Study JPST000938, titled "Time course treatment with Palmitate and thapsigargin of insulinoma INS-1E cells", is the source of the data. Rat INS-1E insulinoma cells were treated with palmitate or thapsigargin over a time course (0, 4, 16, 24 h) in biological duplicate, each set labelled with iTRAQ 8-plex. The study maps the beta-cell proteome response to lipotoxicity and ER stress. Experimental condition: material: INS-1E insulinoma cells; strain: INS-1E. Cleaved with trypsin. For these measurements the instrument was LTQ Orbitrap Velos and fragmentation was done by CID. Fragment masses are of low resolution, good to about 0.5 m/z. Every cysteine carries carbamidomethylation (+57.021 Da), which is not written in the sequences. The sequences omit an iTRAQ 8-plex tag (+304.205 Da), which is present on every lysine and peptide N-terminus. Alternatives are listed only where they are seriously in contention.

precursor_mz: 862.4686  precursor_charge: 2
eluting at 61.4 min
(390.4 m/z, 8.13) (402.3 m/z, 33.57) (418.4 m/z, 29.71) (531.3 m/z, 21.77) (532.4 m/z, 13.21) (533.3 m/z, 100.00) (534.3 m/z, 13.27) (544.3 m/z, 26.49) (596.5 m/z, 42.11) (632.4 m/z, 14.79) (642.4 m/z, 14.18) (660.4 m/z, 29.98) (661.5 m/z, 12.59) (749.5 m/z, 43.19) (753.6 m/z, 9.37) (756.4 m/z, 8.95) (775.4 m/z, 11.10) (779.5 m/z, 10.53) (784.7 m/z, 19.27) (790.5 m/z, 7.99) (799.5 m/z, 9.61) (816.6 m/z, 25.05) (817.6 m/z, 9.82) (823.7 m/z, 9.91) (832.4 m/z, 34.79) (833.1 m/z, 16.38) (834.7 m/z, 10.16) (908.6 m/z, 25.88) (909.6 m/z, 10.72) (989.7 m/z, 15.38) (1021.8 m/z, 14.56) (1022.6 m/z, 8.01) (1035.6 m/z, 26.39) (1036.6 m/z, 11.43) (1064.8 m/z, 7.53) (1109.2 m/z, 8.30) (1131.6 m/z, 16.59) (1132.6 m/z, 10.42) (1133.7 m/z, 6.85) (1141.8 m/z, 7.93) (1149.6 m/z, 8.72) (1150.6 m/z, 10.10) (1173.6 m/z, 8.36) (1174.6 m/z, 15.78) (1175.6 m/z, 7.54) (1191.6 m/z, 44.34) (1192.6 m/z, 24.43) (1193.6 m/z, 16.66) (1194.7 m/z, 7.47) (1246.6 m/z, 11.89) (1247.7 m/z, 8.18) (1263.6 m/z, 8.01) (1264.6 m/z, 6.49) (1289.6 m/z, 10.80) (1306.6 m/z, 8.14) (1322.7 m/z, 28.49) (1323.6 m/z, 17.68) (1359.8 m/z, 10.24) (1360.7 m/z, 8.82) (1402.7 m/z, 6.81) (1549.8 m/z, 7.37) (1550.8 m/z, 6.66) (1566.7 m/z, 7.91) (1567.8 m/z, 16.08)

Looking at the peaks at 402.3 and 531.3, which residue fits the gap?
Gap of 129.0 observed, consistent with residue mass 129.0 for glutamate (E).

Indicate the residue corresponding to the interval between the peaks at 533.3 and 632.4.
The spacing comes out at 99.1. That corresponds to valine (V), residue mass 99.1.

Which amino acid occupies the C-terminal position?
R, arginine.

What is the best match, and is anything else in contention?
#1 IDVFEREEIGGR (0.99)

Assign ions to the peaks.
a1: 390.4
y4: 402.3
b1: 418.4
y5: 531.3
b2: 533.3
b2 M+1: 534.3
y10^2: 596.5
b3: 632.4
y6-18: 642.4
y6: 660.4
y6 M+1: 661.5
b11^2: 775.4
b4: 779.5
y7: 816.6
y7 M+1: 817.6
b5: 908.6
b5 M+1: 909.6
b6: 1064.8
y10-18: 1173.6
y10-17: 1174.6
y10: 1191.6
y10 M+1: 1192.6
y11-17: 1289.6
y11: 1306.6
b8: 1322.7
b8 M+1: 1323.6
b11: 1549.8
b11 M+1: 1550.8

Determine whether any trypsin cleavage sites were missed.
The enzyme failed to cut after R6, giving a count of 1.